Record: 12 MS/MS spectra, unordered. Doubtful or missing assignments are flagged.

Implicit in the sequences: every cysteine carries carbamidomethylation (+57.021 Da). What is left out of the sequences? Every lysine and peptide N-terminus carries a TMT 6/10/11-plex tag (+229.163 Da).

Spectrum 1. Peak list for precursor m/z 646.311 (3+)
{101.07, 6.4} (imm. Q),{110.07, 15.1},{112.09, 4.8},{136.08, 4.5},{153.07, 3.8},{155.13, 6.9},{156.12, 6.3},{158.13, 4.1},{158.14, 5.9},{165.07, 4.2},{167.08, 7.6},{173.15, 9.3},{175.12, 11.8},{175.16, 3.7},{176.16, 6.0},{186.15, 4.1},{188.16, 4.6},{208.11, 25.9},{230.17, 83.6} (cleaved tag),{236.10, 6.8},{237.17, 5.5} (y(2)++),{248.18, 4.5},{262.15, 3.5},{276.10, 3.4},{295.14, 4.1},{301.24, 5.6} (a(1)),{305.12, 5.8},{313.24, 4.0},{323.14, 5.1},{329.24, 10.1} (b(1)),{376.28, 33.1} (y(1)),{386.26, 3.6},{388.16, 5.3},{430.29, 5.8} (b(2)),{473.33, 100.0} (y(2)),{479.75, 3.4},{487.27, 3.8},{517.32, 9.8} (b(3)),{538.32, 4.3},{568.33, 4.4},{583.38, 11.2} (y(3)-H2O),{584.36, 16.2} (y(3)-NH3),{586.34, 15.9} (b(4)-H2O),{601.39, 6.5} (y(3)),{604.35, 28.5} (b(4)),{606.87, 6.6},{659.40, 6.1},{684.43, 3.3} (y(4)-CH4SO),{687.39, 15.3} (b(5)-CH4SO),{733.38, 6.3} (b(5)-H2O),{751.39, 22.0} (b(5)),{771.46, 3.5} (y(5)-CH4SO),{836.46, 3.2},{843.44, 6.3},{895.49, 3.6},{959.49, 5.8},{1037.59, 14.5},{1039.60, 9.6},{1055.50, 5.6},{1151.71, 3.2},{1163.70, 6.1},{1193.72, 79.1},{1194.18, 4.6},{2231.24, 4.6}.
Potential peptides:
  VTSSM[Oxidation]SS[Phospho]PSM[Oxidation]QPK (confidence 85%)
  VTSSM[Oxidation]S[Phospho]SPSM[Oxidation]QPK (confidence 5%)
  VTSSM[Oxidation]SSPS[Phospho]M[Oxidation]QPK (confidence 5%)
These differ only in where the modification sits.
Mods: oxidation on M5, phosphorylation on S7 and oxidation on M10
Molecular formula: C71[13C]8H136N17[15N]2O30PS2
Organism: Homo sapiens

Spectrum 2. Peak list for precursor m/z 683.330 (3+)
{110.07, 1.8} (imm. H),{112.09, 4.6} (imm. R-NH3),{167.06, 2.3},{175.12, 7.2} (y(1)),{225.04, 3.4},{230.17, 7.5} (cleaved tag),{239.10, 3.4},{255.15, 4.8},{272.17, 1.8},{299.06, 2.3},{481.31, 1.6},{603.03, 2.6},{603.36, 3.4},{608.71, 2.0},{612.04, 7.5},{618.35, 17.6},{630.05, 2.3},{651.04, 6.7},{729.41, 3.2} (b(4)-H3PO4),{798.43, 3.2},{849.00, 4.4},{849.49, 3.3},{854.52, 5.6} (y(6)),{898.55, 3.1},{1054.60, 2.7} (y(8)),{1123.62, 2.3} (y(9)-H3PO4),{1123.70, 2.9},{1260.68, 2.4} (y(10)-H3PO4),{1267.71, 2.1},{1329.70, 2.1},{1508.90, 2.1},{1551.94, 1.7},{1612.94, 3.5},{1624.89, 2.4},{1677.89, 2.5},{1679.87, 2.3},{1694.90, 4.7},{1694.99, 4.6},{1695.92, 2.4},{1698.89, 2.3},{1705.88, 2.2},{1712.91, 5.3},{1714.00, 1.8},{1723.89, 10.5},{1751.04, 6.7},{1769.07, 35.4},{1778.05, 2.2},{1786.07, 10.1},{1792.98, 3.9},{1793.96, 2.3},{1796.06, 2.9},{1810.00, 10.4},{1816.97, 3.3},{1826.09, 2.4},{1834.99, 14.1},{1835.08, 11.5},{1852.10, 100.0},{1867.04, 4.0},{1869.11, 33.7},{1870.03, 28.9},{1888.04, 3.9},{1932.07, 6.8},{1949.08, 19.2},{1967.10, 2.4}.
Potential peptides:
  HRS[Phospho]HS[Phospho]AEGGKHAR (confidence 90%)
Mods: phosphorylation on S3 and phosphorylation on S5
Molecular formula: C73[13C]8H134N28[15N]2O28P2
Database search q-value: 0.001
Organism: Homo sapiens

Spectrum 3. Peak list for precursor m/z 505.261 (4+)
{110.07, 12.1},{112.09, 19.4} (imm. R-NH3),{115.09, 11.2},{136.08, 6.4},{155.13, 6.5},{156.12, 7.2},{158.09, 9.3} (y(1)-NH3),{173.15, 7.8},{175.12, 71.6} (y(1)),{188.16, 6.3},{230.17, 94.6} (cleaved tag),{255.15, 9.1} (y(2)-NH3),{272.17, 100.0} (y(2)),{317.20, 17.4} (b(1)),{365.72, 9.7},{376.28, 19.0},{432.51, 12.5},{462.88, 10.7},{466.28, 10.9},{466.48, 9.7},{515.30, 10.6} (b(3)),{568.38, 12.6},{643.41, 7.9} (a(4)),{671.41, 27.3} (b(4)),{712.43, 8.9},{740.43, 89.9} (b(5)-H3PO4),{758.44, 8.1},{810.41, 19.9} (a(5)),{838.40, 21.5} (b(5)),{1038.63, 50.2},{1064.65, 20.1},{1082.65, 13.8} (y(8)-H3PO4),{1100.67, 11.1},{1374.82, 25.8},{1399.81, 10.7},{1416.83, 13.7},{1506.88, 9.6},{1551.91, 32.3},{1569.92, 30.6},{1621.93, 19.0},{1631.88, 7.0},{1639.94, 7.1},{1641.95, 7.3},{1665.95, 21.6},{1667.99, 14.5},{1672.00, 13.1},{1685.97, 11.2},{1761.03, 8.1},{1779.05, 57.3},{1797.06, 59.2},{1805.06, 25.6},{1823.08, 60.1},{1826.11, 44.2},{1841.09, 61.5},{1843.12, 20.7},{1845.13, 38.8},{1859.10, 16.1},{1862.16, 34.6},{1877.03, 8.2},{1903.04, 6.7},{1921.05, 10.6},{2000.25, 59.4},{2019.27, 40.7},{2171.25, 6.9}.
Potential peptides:
  SPTRS[Phospho]PSVKTS[Phospho]PR (confidence 60%)
  SPTRS[Phospho]PS[Phospho]VKTSPR (confidence 30%)
These differ only in where the modification sits.
Organism: Homo sapiens

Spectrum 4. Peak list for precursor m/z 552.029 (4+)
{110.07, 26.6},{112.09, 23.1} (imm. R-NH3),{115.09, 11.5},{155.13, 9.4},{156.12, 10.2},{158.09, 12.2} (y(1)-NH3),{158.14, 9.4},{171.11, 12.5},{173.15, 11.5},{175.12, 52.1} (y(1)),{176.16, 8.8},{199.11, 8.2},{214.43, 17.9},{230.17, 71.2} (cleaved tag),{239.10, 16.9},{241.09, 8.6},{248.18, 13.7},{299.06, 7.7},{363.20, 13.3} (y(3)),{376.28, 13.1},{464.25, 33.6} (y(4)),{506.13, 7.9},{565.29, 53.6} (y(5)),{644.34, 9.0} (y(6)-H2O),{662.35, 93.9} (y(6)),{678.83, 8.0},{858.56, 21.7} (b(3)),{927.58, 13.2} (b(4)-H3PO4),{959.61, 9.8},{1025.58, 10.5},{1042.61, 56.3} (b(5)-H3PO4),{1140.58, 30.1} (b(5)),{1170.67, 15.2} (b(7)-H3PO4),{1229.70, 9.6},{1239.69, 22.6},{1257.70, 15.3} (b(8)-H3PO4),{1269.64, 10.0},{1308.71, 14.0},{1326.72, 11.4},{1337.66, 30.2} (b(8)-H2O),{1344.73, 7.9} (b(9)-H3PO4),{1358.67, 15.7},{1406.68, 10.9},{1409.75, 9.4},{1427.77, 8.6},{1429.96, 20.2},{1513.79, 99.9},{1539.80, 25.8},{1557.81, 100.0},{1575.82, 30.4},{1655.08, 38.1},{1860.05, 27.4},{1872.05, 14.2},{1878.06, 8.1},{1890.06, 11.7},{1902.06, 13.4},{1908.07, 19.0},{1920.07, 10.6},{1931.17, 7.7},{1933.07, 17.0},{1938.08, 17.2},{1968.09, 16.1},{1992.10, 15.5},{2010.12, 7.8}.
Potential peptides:
  KRDS[Phospho]DAGSSTPTTSTR (confidence 90%)
Mods: phosphorylation on S4
Molecular formula: C80[13C]8H152N25[15N]2O36P
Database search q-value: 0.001
Organism: Homo sapiens

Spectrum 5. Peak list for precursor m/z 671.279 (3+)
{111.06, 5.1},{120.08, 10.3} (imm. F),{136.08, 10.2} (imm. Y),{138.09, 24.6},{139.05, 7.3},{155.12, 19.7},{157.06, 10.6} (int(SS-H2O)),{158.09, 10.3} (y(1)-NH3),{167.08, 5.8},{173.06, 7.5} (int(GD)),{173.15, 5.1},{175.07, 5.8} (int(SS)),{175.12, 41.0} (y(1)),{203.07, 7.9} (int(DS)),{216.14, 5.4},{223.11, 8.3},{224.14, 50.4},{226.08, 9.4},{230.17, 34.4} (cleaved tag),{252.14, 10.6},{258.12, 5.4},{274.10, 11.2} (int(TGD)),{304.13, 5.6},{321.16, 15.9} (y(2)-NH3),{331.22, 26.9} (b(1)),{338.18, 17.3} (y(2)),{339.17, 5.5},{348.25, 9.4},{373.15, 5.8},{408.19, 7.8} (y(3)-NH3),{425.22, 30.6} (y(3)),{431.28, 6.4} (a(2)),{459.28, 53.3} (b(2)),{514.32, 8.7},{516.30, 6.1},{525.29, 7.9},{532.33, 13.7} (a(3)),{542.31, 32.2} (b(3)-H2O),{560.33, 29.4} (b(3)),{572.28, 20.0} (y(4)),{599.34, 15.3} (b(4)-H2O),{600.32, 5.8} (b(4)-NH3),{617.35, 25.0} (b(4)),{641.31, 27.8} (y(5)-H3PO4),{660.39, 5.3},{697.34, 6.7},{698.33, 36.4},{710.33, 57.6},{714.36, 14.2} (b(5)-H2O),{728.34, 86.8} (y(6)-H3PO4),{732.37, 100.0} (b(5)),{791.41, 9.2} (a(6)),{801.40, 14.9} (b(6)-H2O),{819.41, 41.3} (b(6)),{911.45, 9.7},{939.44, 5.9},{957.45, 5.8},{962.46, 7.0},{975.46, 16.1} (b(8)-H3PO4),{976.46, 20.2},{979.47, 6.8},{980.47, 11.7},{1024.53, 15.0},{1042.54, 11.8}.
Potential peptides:
  TQTGDSSS[Phospho]ISS[Phospho]FSYR (confidence 55%)
  TQTGDSSS[Phospho]IS[Phospho]SFSYR (confidence 20%)
  TQTGDSS[Phospho]SISS[Phospho]FSYR (confidence 15%)
  TQTGDSS[Phospho]SIS[Phospho]SFSYR (confidence 5%)
These differ only in where the modification sits.
Organism: Homo sapiens

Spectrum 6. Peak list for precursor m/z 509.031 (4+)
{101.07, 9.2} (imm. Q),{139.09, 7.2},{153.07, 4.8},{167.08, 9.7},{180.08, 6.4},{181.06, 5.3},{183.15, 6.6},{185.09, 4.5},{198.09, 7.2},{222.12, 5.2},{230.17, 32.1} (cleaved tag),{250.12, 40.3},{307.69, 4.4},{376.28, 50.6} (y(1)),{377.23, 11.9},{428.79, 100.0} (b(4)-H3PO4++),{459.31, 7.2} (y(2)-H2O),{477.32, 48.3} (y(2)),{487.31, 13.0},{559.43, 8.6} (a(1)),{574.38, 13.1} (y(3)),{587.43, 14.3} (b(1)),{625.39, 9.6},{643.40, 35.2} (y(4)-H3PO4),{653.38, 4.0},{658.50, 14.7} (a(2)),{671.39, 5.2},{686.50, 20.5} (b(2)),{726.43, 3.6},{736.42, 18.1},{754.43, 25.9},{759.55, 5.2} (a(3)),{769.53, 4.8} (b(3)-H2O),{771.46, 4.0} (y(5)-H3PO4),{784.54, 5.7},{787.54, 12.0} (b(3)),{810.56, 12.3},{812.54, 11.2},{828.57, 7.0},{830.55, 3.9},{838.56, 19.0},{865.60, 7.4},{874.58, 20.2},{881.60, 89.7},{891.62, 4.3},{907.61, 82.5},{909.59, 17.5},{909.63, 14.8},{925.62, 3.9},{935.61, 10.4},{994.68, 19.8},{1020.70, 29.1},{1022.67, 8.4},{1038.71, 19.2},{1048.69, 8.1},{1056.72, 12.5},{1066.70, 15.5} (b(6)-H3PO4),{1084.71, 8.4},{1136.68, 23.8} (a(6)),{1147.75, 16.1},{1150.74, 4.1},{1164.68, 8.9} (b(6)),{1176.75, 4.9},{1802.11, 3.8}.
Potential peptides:
  KVTS[Phospho]PLQS[Phospho]PTK (confidence 99%)
Mods: phosphorylation on S4 and phosphorylation on S8
Molecular formula: C76[13C]12H154N17[15N]3O29P2
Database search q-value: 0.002
Organism: Homo sapiens

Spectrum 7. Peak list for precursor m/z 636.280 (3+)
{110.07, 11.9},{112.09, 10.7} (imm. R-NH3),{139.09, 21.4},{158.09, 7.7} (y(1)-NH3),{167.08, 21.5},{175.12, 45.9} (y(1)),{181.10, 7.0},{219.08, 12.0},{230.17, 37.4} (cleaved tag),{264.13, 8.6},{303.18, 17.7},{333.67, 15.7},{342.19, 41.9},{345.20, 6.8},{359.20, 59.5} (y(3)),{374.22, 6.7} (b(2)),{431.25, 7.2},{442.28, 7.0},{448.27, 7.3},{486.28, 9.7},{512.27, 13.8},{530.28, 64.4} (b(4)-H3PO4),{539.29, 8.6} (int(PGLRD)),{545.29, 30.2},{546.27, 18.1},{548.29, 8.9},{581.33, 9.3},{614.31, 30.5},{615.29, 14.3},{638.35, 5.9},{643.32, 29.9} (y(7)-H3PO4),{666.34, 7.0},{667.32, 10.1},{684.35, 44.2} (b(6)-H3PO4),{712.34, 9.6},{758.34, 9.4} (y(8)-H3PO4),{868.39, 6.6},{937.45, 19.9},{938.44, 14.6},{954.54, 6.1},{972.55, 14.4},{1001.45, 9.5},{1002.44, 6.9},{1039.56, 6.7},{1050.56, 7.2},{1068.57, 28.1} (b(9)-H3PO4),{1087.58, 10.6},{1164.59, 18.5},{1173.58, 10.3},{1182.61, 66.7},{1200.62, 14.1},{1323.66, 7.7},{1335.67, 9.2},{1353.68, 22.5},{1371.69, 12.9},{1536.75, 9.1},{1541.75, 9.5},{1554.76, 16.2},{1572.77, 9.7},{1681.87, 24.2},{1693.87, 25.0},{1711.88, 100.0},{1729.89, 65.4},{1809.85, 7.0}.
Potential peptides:
  SGSS[Phospho]PGLRDGSGT[Phospho]PSR (confidence 55%)
  SGS[Phospho]SPGLRDGSGT[Phospho]PSR (confidence 15%)
  SGSS[Phospho]PGLRDGS[Phospho]GTPSR (confidence 10%)
  anything else (confidence 20%)
These differ only in where the modification sits.
Organism: Homo sapiens

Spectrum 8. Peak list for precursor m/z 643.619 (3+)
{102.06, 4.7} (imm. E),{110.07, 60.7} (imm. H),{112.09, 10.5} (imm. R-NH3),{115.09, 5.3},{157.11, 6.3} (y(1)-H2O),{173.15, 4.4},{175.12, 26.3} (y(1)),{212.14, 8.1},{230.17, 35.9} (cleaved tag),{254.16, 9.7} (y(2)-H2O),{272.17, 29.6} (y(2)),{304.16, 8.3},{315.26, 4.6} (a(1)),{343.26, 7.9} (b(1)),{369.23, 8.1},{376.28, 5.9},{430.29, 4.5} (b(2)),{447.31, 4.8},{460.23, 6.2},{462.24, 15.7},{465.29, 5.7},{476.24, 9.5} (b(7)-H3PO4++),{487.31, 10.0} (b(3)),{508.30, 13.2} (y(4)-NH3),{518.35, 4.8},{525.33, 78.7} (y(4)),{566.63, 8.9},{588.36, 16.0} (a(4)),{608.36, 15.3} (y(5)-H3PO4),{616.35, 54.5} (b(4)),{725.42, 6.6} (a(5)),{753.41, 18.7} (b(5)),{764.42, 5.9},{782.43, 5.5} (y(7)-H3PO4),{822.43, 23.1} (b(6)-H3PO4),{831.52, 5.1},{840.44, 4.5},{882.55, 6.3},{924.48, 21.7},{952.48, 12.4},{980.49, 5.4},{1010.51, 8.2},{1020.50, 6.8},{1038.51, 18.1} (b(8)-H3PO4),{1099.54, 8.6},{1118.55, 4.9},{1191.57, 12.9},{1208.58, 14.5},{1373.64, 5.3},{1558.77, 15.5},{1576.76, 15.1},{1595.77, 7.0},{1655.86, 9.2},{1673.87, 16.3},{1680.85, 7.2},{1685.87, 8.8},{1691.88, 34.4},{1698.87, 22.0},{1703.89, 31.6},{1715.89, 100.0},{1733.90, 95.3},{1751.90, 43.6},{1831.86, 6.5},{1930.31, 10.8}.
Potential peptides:
  LSGEHS[Phospho]ESST[Phospho]PRPR (confidence 45%)
  LSGEHSESS[Phospho]T[Phospho]PRPR (confidence 30%)
  LSGEHSES[Phospho]ST[Phospho]PRPR (confidence 25%)
These differ only in where the modification sits.
Organism: Homo sapiens

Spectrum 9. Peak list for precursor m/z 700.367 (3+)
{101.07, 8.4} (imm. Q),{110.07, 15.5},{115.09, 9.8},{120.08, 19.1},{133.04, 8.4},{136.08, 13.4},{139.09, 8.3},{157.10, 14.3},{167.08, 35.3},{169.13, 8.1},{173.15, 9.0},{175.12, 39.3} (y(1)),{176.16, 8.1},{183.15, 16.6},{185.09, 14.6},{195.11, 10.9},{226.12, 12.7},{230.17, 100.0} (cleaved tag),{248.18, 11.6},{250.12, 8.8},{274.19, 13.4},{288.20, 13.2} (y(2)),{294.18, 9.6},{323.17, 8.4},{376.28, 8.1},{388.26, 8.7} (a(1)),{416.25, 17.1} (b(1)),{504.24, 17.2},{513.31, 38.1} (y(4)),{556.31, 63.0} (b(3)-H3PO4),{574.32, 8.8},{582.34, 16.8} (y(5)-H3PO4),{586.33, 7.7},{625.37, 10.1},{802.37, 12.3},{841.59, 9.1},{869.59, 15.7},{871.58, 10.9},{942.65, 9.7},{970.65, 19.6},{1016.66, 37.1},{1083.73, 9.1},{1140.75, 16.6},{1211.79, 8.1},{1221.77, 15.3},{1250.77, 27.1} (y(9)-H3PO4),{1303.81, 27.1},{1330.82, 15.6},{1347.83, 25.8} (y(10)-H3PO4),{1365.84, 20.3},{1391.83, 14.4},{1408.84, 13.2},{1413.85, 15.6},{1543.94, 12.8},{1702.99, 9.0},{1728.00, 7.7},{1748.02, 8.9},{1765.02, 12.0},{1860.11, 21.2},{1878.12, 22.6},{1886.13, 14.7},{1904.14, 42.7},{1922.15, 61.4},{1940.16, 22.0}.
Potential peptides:
  WAS[Phospho]PPLKTS[Phospho]PQLR (confidence 95%)
Mods: phosphorylation on S3 and phosphorylation on S9
Molecular formula: C84[13C]8H151N21[15N]2O28P2
Organism: Homo sapiens

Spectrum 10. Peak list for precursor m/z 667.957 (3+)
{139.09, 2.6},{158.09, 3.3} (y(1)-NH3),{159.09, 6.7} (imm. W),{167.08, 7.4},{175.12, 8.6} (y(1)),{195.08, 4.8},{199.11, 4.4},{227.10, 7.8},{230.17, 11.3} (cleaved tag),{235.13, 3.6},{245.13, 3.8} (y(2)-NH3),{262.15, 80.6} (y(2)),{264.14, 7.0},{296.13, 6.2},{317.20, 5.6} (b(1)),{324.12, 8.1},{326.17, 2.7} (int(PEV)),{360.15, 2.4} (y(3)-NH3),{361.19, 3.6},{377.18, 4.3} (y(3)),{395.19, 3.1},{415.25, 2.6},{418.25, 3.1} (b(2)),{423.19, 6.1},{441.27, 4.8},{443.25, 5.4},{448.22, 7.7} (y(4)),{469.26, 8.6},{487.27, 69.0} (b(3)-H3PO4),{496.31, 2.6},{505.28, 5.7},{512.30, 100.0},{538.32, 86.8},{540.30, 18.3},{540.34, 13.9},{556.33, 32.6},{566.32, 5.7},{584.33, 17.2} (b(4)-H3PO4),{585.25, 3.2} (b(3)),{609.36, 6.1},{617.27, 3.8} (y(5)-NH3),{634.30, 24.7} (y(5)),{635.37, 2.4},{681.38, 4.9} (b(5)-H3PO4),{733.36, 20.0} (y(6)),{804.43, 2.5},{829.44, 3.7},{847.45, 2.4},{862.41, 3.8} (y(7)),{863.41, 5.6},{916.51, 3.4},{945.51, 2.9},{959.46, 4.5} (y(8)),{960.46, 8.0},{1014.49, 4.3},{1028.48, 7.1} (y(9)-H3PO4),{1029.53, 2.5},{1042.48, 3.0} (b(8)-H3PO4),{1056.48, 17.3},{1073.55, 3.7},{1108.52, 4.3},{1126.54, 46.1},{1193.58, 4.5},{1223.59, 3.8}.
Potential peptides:
  STS[Phospho]PPPS[Phospho]PEVWADSR (confidence 98%)
Mods: phosphorylation on S3 and phosphorylation on S7
Molecular formula: C78[13C]4H127N20[15N]O33P2
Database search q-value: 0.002
Organism: Homo sapiens

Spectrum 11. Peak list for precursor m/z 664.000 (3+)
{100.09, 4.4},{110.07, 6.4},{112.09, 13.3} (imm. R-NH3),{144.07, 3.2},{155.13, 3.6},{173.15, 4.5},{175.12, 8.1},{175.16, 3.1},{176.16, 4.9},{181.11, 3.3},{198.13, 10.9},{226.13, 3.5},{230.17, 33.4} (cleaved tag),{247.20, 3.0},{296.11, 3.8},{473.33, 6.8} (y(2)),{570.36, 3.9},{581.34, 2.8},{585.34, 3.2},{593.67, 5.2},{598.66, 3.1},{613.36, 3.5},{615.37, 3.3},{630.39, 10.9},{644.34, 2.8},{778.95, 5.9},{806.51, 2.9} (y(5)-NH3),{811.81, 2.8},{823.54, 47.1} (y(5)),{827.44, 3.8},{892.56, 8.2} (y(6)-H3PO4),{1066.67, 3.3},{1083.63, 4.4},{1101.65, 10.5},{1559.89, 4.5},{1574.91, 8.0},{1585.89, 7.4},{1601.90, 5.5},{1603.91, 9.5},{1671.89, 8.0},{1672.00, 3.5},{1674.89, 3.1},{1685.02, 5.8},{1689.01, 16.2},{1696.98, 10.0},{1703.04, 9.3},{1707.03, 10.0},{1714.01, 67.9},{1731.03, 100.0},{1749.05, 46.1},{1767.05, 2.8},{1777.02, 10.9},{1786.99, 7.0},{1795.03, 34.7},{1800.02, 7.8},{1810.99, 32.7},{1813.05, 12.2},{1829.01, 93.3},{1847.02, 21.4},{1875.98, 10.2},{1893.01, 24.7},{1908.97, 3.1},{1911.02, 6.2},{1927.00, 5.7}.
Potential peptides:
  S[Phospho]GM[Oxidation]RSRS[Phospho]PPRPK (confidence 60%)
  SGM[Oxidation]RS[Phospho]RS[Phospho]PPRPK (confidence 20%)
  S[Phospho]GM[Oxidation]RS[Phospho]RSPPRPK (confidence 10%)
These differ only in where the modification sits.
Organism: Homo sapiens

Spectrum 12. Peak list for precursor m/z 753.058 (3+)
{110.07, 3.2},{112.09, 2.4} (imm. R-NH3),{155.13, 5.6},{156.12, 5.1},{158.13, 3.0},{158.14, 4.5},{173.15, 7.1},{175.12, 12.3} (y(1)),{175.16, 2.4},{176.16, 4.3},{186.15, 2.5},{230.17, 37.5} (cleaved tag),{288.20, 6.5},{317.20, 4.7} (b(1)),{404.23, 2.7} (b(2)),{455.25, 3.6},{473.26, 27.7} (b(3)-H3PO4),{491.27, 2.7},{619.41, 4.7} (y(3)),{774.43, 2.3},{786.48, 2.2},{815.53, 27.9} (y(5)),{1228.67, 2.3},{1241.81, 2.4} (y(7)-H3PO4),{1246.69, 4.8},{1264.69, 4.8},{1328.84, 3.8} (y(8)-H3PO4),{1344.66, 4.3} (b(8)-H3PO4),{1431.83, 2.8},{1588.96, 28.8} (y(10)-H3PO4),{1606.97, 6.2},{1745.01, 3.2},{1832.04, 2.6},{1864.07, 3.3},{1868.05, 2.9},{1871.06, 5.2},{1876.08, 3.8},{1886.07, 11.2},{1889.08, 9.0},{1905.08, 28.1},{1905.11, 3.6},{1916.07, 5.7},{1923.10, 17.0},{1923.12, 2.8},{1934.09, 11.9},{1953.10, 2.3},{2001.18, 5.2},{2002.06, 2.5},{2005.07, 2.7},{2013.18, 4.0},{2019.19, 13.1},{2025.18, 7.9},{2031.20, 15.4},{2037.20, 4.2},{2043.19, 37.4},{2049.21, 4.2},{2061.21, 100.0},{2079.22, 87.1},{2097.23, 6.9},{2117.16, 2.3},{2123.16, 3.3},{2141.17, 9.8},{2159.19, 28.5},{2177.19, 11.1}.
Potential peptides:
  SSS[Phospho]PYSKS[Phospho]PVSKR (confidence 75%)
  SSSPY[Phospho]SKS[Phospho]PVSKR (confidence 20%)
These differ only in where the modification sits.
Organism: Homo sapiens

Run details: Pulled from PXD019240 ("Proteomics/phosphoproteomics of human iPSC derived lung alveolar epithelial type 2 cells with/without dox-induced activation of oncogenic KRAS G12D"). The sample was sourced from Homo sapiens. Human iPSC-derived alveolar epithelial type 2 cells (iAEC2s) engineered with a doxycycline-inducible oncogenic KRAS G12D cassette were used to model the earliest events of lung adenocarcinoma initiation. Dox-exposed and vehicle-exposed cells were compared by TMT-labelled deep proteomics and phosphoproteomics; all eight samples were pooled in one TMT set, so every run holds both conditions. Cleaved with trypsin. The spectra were recorded on Q Exactive HF-X. These are deconvoluted peaks, so an ion of higher charge, the precursor included, can appear at its 1+ m/z.